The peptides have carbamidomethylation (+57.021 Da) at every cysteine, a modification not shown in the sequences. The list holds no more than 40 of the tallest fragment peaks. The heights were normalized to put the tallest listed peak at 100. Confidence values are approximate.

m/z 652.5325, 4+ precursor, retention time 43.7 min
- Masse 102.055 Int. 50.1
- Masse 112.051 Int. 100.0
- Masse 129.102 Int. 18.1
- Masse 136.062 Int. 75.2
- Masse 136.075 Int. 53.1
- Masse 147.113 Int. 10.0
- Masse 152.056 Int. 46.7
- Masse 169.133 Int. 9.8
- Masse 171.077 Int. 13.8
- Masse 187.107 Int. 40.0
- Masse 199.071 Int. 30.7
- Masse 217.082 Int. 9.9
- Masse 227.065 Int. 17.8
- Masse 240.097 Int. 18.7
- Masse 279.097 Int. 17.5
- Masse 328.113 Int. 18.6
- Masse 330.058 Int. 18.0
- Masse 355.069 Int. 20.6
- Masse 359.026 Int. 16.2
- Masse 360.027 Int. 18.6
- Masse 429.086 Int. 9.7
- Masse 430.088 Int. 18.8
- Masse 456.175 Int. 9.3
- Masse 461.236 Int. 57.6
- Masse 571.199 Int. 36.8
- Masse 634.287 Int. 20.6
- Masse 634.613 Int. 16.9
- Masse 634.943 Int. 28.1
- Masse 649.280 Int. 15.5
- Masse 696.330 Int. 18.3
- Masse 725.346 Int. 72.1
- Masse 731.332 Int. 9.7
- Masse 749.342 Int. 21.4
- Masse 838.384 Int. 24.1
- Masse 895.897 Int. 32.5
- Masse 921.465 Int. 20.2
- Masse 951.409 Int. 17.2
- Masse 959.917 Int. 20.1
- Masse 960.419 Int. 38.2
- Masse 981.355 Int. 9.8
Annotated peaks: 147.113 y(1)+ +K, 725.346 y(6)+, 921.465 y(8)+ +PV, 461.236 y(8)++, 838.384 y(15)++, 895.897 y(16)++ +D, 960.419 y(17)++ +E, 217.082 b(2)+ +ES, 129.102 y(1)-H2O+, 951.409 y(17)-H2O++, 199.071 b(2)-H2O+, 328.113 b(3)-H2O+, 456.175 b(4)-H2O+, 571.199 b(5)-H2O+, 102.055 a(1)+, 279.097 internal DY, 136.075 imm(Y)
Assignment: ESEQDVEDSQN(deam)HTGEPVGDDYKK
Estimated probability: 0.60
Other candidates: ESEQDVEDSQ(deam)NHTGEPVGDDYKK (0.30)
Source protein: Uncharacterized protein FAM241A (FAM241A, Q8N8J7)
Species: Homo sapiens
Neutral mass: 2606.101 Da

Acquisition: The biological material was derived from Homo sapiens. Enzyme used for proteolysis: trypsin. The method of fragmentation was HCD.